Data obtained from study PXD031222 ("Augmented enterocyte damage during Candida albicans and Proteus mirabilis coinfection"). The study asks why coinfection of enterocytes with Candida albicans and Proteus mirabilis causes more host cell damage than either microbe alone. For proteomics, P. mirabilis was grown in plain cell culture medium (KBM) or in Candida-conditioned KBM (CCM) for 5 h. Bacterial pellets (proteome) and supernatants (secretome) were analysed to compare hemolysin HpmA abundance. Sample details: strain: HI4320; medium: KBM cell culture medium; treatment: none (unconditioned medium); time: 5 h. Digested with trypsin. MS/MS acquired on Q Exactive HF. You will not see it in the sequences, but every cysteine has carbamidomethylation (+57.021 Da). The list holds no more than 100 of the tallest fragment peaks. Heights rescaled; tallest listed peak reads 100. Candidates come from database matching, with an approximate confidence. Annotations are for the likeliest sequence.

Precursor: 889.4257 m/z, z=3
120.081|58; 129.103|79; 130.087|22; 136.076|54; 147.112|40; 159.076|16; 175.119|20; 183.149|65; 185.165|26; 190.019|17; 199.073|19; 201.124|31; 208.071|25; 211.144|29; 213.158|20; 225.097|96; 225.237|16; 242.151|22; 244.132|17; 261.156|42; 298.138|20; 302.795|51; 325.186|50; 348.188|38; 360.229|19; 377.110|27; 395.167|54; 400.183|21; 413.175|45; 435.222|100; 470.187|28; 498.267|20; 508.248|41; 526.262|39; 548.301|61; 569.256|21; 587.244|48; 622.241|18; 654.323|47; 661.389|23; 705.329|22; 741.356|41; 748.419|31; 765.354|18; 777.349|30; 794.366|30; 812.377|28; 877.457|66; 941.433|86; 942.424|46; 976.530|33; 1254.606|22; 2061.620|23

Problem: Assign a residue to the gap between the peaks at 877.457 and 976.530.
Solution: A gap of 99.073 fits valine (V), residue mass 99.068.

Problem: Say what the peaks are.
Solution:
y1 +K 147.112
y2 +N 261.156
y3 +S 348.188
y4 +S 435.222
y5 +L 548.301
y6 +L 661.389
y7 +S 748.419
y8 +E 877.457
y9 +V 976.530
y11 +DY 1254.606
b2 +SH 225.097
b4 +ST 413.175
b5 +I 526.262
b6 +Q 654.323
b7 +S 741.356
b8 +A 812.377
b9 +E 941.433
y1-H2O 129.103
y1-NH3 130.087
y2-NH3 244.132
b4-H2O 395.167
b5-H2O 508.248
b8-H2O 794.366
a5 498.267
SA internal 159.076
PL-CO internal 183.149
SL internal 201.124
PL internal 211.144
IQ internal 242.151
AEP internal 298.138
PLN internal 325.186
NM[+15.9949]D internal 377.110
Imm-Y 136.076

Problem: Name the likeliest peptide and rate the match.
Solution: SHSTIQSAEPLNM[+15.9949]DYVESLLSSNK (almost certain, 99%)

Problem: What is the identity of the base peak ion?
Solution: mz=435.222; ion=y4; description=the last 4 residues (SSNK), charge 1+